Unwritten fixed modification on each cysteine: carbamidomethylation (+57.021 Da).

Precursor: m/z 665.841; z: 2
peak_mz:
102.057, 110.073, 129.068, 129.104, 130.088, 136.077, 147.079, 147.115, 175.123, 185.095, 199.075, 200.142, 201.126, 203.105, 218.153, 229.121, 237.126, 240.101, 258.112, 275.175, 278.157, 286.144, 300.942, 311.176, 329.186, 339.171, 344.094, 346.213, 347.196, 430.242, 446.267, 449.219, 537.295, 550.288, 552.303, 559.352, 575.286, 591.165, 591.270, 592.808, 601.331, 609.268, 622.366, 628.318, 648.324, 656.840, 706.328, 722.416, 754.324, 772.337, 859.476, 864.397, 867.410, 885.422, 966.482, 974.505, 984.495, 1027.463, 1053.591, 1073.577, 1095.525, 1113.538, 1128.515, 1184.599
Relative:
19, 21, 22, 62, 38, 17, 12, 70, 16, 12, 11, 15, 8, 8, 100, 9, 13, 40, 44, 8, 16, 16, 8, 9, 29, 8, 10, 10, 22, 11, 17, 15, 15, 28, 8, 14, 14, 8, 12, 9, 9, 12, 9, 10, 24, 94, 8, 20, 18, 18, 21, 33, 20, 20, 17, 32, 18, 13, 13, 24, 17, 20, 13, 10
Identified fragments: 147.12 -> y1 +K; 218.15 -> y2 +A; 347.20 -> y3 +E; 446.27 -> y4 +V; 559.35 -> y5 +L; 722.42 -> y6 +Y; 859.48 -> y7 +H; 430.24 -> y7++; 974.51 -> y8 +N(+0.98); 1073.58 -> y9 +V; 537.30 -> y9++; 258.11 -> b2 +EQ; 609.27 -> b5 +VN(+0.98)H; 772.34 -> b6 +Y; 885.42 -> b7 +L; 984.50 -> b8 +V; 1113.54 -> b9 +E; 129.10 -> y1-H2O; 130.09 -> y1-NH3; 200.14 -> y2-H2O; 201.13 -> y2-NH3; 592.81 -> y10-NH3++; 240.10 -> b2-H2O; 339.17 -> b3-H2O; 754.32 -> b6-H2O; 867.41 -> b7-H2O; 966.48 -> b8-H2O; 1095.53 -> b9-H2O; 102.06 -> a1; 329.19 -> a3; 656.84 -> p-H2O++; 229.12 -> int VE; 110.07 -> Imm-H; 136.08 -> Imm-Y
Top hit: EQVN(+0.98)HYLVEAK
Reliability: confident
Calculated mass: 1329.6565 Da
Share of listed intensity explained: 70%
Bond coverage: 9 of 10
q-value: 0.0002
Measured neutral mass: 1329.667 Da

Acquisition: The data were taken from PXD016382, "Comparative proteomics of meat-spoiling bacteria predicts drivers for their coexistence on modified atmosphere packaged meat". Sample conditions: material: bacterial cells; medium: meat simulation medium; time: exponential growth phase. Proteins were proteolysed with trypsin. MS2 spectra: HCD, acquired on Q Exactive HF-X.